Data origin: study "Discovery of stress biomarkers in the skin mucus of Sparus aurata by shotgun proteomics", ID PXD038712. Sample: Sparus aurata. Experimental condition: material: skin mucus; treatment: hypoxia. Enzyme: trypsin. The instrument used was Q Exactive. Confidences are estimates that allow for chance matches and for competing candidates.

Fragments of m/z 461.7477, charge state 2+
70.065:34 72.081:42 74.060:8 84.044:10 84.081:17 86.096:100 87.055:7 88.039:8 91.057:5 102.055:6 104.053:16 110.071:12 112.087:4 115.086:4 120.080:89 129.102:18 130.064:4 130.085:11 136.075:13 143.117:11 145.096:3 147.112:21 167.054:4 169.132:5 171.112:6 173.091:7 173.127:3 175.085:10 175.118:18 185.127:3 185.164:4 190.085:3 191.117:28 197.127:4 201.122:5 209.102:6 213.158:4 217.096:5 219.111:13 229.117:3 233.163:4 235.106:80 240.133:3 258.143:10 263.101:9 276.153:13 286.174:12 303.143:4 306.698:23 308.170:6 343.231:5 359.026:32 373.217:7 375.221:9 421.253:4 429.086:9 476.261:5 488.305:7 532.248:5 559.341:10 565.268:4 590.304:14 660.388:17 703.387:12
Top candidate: DFTALVEK - high
Calculated mass: 921.4807 Da
Matched intensity: 60%
Cleavages seen: 6 of 7
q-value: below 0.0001
Neutral mass: 921.481 Da
Fragment assignments: 86.096 is imm. L/I; 120.080 is imm. F; 235.106 is a2; 72.081 is imm. V; 147.112 is y1; 129.102 is y1-H2O; 660.388 is y6; 84.081 is imm. K-NH3; 276.153 is y2; 286.174 is int(TAL); 130.085 is y1-NH3; 84.044 is imm. E-H2O; 559.341 is y5; 258.143 is y2-H2O; 375.221 is y3; 263.101 is b2; 74.060 is imm. T; 88.039 is a1; 173.091 is int(TA); 488.305 is y4; 102.055 is imm. E; 201.122 is int(VE-CO); 185.164 is int(LV-CO); 213.158 is int(LV); 229.117 is int(VE); 145.096 is int(TA-CO); 185.127 is int(AL)